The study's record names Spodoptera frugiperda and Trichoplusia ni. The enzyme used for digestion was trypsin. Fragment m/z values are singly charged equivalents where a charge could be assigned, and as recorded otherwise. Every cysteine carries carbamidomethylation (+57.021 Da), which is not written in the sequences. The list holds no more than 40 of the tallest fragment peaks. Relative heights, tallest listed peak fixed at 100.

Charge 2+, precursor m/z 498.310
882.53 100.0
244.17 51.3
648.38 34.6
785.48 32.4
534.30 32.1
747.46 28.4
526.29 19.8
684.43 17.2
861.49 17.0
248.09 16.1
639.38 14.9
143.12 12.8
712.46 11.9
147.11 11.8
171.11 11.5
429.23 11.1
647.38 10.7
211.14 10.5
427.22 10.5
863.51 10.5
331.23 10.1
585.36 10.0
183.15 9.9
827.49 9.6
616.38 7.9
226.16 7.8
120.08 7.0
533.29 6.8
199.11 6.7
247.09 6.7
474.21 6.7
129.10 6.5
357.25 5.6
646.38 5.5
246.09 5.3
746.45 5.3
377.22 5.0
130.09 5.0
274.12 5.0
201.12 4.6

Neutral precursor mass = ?
994.605 Da, the result of (m/z minus 1.00728) times 2.

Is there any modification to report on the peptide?
No, nothing to report.

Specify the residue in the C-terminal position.
Lysine (K)

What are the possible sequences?
LPTVEVIPK - secure

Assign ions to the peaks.
882.53 (y8), 244.17 (y2), 785.48 (y7), 526.29 (internal-PTVEV), 684.43 (y6), 639.38 (b6), 147.11 (y1), 171.11 (internal-PT-CO), 429.23 (internal-TVEV), 211.14 (b2), 427.22 (internal-PTVE), 585.36 (y5), 183.15 (a2), 226.16 (y2-H2O), 199.11 (internal-PT), 129.10 (y1-H2O), 357.25 (y3), 130.09 (y1-NH3), 201.12 (internal-TV)

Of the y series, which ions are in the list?
y1, y2, y3, y5, y6, y7 and y8.

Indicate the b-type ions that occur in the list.
b2 and b6.

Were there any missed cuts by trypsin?
Missed cleavages: none.